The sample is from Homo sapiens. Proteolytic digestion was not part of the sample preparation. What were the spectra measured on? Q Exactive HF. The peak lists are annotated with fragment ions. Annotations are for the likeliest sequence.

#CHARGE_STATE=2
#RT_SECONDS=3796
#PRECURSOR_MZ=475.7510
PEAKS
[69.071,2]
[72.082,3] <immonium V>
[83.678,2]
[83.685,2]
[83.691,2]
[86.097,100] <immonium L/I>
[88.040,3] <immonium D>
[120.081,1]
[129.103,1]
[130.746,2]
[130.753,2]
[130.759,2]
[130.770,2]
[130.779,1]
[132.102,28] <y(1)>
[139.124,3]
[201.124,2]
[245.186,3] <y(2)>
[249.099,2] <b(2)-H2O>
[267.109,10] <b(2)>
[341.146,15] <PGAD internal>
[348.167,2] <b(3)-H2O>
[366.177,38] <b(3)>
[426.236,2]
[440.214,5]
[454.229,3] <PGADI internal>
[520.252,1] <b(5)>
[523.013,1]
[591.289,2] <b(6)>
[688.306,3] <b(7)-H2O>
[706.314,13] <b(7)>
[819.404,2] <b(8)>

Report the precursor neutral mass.
By the relation M = (m/z − 1.00728) × 2, M is 949.487 Da.

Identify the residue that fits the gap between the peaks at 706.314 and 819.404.
gap=113.090; residue=leucine or isoleucine (L/I); residue mass=113.084

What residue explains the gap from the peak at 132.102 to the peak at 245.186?
A gap of 113.084 fits leucine or isoleucine (L/I), residue mass 113.084.

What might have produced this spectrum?
1. EHVPGADIL 99%

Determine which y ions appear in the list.
y1 and y2.

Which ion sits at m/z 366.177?
That peak, m/z 366.177, is b(3): the first 3 residues (EHV), charge 1+.

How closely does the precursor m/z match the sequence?
Since the calculated m/z is 475.7507, the error works out to +0.6 ppm.

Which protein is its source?
ETS-related transcription factor Elf-1 (ELF1, P32519), residues 37 to 45.